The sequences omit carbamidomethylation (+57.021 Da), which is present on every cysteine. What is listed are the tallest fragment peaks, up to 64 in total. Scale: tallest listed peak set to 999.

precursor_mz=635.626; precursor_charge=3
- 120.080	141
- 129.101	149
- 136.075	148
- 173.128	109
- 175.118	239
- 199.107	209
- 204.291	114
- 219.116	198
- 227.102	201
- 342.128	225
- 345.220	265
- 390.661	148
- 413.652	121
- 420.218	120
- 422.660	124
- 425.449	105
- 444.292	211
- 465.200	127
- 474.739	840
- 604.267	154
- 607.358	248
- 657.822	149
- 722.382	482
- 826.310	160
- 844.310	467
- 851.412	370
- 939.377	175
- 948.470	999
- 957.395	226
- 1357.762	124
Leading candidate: M[Oxidation]VEEHDSIPEDYVVAR - confident
Formula: C81H125N21O30S | Calculated mass: 1903.8622 Da | Matched intensity: 80% | Bond coverage: 8 of 15 | Protein match: Zinc finger protein mex-6 (mex-6, Q09436) | Position in protein: 360-375 | Protein's organism: Caenorhabditis elegans | Neutral mass: 1903.856 Da
Annotation: 136.075 immonium Y, 175.118 y1, 199.107 int PE-CO, 219.116 a2, 227.102 int PE, 342.128 int PED, 345.220 y3, 413.652 b7-H2O^2, 422.660 b7^2, 444.292 y4, 474.739 y8^2, 607.358 y5, 722.382 y6, 826.310 b7-H2O, 844.310 b7, 851.412 y7, 939.377 b8-H2O, 948.470 y8, 957.395 b8

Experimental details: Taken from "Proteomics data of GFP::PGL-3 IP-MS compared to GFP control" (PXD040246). Species sampled: Caenorhabditis elegans. Sample conditions: material: embryos; treatment: heat stress (26 °C); extract: GFP-Trap immunoprecipitation. Proteins were cut into peptides with trypsin. The measurements used Orbitrap Exploris 480 as the mass spectrometer and HCD for fragmentation.